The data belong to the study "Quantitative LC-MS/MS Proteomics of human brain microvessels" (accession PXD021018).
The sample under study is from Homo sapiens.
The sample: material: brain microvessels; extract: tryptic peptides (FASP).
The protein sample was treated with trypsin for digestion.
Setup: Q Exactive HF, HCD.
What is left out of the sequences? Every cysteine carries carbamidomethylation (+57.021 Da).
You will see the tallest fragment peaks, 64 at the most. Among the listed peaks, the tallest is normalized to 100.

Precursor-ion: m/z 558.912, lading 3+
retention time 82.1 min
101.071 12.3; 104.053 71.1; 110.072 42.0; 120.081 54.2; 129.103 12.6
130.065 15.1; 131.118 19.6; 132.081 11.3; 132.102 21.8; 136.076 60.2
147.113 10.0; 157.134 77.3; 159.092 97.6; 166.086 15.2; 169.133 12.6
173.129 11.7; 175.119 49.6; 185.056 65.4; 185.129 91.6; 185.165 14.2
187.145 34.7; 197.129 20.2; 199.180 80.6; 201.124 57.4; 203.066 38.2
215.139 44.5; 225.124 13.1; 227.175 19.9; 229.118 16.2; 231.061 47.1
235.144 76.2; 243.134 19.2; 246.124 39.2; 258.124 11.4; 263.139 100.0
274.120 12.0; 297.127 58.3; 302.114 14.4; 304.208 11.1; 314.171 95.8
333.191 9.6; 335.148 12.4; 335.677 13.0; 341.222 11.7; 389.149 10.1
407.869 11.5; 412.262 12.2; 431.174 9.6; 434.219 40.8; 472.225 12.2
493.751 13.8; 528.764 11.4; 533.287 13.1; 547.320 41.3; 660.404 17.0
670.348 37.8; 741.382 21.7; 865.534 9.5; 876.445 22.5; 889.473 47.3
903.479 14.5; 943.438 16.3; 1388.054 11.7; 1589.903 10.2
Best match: DDSWDLSDAHVVCR 0.99
Share of listed intensity explained: 23%
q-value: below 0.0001
Species: Homo sapiens
Peak identities:
110.072: imm. H
159.092: imm. W
175.119: y1+
203.066: a2+
231.061: b2+
335.148: y2+
335.677: y5++
389.149: internal DSW
434.219: y3+
472.225: y8++
528.764: y9++
533.287: y4+
670.348: y5+
741.382: y6+
943.438: y8+